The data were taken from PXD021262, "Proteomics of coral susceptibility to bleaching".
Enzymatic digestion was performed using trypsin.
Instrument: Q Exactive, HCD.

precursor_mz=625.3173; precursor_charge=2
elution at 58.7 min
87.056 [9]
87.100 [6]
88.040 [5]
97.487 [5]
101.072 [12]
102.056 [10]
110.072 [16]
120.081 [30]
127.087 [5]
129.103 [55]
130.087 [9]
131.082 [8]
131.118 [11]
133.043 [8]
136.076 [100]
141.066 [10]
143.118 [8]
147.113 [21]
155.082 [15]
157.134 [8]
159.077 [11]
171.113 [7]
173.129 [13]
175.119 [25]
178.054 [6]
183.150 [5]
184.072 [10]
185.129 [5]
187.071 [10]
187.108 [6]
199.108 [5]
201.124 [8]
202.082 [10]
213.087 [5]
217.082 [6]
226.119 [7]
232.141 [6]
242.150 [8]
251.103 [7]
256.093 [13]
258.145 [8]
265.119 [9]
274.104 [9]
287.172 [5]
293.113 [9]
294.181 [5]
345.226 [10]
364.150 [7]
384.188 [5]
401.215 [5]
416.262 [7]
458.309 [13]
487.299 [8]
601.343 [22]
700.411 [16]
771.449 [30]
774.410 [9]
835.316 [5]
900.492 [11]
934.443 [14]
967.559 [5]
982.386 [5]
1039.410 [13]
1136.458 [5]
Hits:
#1 ADYEAVNAALGR	possible
#2 ADYEAVNAAIGR	possible
Leucine and isoleucine cannot be told apart here.
Neutral mass: 1248.620 Da
Annotated peaks for the first candidate:
87.056 [9] imm N
87.100 [6] ?
88.040 [5] imm D
97.487 [5] ?
101.072 [12] ?
102.056 [10] imm E
110.072 [16] ?
120.081 [30] ?
127.087 [5] ?
129.103 [55] ?
130.087 [9] ?
131.082 [8] ?
131.118 [11] ?
133.043 [8] ?
136.076 [100] imm Y
141.066 [10] ?
143.118 [8] ?
147.113 [21] ?
155.082 [15] ?
157.134 [8] ?
159.077 [11] a2
171.113 [7] ?
173.129 [13] ?
175.119 [25] y1
178.054 [6] ?
183.150 [5] ?
184.072 [10] ?
185.129 [5] ?
187.071 [10] b2
187.108 [6] ?
199.108 [5] ?
201.124 [8] ?
202.082 [10] ?
213.087 [5] ?
217.082 [6] ?
226.119 [7] ?
232.141 [6] y2
242.150 [8] internal ALG
251.103 [7] ?
256.093 [13] ?
258.145 [8] ?
265.119 [9] ?
274.104 [9] ?
287.172 [5] ?
293.113 [9] ?
294.181 [5] ?
345.226 [10] y3
364.150 [7] internal YEA
384.188 [5] ?
401.215 [5] ?
416.262 [7] y4
458.309 [13] ?
487.299 [8] y5
601.343 [22] y6
700.411 [16] y7
771.449 [30] y8
774.410 [9] ?
835.316 [5] ?
900.492 [11] y9
934.443 [14] ?
967.559 [5] ?
982.386 [5] ?
1039.410 [13] ?
1136.458 [5] ?